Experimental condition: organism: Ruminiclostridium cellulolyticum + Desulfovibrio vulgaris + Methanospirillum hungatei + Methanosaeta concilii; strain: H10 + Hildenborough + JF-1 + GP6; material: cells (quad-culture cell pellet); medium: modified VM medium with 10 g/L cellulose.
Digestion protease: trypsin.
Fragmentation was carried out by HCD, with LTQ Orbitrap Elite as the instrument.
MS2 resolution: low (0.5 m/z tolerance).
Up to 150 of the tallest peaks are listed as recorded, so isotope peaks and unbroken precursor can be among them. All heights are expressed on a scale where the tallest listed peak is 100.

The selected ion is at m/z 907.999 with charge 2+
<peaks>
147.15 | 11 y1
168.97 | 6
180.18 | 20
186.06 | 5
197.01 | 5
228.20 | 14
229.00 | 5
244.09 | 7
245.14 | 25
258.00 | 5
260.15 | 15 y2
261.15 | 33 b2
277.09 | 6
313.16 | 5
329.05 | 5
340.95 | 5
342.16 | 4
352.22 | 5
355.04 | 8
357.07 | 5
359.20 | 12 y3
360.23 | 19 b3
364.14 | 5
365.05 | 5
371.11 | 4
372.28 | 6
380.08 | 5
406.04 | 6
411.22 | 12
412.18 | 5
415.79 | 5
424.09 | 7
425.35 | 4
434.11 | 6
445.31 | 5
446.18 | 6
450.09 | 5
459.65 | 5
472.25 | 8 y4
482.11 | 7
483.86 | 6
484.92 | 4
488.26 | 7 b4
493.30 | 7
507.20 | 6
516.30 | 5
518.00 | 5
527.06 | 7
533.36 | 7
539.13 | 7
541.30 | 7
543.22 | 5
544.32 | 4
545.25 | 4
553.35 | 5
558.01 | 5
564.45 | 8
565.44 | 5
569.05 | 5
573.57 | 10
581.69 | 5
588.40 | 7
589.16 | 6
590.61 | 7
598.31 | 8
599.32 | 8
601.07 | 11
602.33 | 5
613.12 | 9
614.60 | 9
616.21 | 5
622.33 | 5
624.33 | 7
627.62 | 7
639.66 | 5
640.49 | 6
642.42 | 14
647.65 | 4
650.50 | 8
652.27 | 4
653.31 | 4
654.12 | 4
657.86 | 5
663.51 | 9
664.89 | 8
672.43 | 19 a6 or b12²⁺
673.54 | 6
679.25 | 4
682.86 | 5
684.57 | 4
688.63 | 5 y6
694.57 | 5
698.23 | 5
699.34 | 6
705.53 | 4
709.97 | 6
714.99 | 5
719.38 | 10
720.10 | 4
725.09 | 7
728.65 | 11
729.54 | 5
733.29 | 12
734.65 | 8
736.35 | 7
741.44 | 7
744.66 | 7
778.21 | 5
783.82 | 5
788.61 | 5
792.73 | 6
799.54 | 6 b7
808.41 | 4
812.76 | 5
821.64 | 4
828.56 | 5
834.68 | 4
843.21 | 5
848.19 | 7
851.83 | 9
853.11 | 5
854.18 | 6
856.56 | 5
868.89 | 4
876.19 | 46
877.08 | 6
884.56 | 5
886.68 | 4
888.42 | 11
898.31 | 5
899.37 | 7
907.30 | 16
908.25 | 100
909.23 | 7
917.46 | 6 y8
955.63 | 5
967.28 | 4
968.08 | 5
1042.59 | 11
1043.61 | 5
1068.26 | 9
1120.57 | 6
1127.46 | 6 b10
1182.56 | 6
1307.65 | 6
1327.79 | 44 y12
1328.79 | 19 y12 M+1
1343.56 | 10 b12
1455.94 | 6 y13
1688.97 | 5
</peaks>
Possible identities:
- IM[+15.9949]VKPDVVNDTDIVLK [99%]
Theoretical neutral mass: 1813.9859 Da
Explained intensity: 18%
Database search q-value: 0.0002
From protein: Ribonuclease Y (rny, B8I762)
Species: Ruminiclostridium cellulolyticum
Measured neutral mass: 1813.983 Da